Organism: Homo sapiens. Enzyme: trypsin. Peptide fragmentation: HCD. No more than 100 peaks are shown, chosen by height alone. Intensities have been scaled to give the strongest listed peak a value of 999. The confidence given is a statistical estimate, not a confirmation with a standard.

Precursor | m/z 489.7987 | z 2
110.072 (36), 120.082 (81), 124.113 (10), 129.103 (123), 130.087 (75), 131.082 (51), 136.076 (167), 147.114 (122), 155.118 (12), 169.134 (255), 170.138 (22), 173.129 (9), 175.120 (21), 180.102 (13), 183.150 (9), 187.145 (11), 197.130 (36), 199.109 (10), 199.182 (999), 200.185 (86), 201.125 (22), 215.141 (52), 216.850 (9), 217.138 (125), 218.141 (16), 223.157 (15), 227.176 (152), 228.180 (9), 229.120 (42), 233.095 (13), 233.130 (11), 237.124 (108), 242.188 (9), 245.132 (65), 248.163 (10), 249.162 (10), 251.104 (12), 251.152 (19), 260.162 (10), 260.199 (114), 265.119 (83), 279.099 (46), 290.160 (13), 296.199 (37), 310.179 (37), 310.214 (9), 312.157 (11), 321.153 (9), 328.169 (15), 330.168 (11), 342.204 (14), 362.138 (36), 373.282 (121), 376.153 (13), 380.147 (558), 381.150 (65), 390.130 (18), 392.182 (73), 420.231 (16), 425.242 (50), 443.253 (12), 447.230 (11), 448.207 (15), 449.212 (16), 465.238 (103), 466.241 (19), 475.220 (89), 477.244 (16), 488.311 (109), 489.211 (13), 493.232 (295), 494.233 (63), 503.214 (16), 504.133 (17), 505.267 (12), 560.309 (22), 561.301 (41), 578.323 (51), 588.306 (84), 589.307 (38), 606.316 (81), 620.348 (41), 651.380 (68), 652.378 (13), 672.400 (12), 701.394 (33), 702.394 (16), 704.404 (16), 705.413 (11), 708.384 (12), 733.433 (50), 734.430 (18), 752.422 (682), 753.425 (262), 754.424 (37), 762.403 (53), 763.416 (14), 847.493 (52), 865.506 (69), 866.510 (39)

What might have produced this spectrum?
#1 IITYDLIK	99%

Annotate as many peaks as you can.
y_1-H2O at 129.103, y_1-NH3 at 130.087, immonium Y at 136.076, y_1 at 147.114, internal IT-CO at 187.145, internal IT-H2O at 197.130, a_2 at 199.182, a_2 13C at 200.185, internal DL-CO at 201.125, internal IT at 215.141, b_2 at 227.176, b_2 13C at 228.180, internal DL at 229.120, internal TY-CO at 237.124, y_2-H2O at 242.188, internal YD-CO at 251.104, y_2 at 260.199, internal TY at 265.119, internal YD at 279.099, b_3-H2O at 310.214, internal DLI at 342.204, internal TYD-H2O at 362.138, y_3 at 373.282, internal TYD at 380.147, internal TYD 13C at 381.150, internal YDL at 392.182, internal ITYD at 493.232, internal ITYD 13C at 494.233, internal YDLI at 505.267, a_5 at 578.323, b_5-H2O at 588.306, b_5-H2O 13C at 589.307, b_5 at 606.316, y_5 at 651.380, y_5 13C at 652.378, b_6-H2O at 701.394, b_6-H2O 13C at 702.394, y_6 at 752.422, y_6 13C at 753.425, y_6 13C2 at 754.424, y_7-H2O at 847.493, y_7 at 865.506, y_7 13C at 866.510

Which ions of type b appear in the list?
b2 and b5.

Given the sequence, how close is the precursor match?
The m/z should be 489.7971 in theory, so the error is +3.2 ppm.

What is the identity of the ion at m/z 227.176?
The signal at m/z 227.176 corresponds to b_2, namely the first 2 residues (II), charge 1+.

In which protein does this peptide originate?
Long-chain fatty acid transport protein 2 (SLC27A2, O14975), residues 391 to 398.